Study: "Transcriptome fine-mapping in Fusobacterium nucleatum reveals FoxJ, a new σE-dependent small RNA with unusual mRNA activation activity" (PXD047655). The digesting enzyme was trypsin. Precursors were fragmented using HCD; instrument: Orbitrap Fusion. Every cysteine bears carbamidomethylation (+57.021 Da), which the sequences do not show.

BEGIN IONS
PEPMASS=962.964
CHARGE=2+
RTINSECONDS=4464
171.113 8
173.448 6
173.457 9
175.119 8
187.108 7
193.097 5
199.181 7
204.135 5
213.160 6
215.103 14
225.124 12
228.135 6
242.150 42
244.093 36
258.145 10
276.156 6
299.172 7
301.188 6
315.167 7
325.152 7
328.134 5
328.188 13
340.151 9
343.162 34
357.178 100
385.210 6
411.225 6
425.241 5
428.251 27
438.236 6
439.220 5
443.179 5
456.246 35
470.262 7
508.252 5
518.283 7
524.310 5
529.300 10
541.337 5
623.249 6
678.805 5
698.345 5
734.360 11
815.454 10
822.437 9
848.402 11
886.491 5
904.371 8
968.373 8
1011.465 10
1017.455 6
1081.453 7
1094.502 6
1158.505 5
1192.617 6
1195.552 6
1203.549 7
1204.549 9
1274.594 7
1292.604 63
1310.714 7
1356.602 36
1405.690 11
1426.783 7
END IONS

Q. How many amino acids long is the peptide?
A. Length: 16 residues.

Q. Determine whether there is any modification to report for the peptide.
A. Yes, the peptide carries oxidation on M8.

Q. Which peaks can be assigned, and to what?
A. 276.156: y2+ +EK; 518.283: y4+ +EI; 734.360: y6+ +SE; 848.402: y7+ +N; 1011.465: y8+ +Y; 1158.505: y9+ +M(ox); 1356.602: y11+ +PT; 678.805: y11++; 242.150: b2+ +IQ; 357.178: b3+ +D; 456.246: b4+ +V; 258.145: y2-H2O+; 1094.502: y9-CH4SO+; 1195.552: y10-CH4SO+; 1292.604: y11-CH4SO+; 1405.690: y12-CH4SO+; 225.124: b2-NH3+; 340.151: b3-NH3+; 438.236: b4-H2O+; 439.220: b4-NH3+; 428.251: a4+; 328.188: int DVL; 343.162: int QDV; 425.241: int DVLP; 623.249: int PTM(ox)YN

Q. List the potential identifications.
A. IQDVLPTM(ox)YNSEEIEK, probability 99%

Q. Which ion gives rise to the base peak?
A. That peak, m/z 357.178, is b3+: the first 3 residues (IQD), charge 1+.

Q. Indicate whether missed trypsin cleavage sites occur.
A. Missed sites: 0.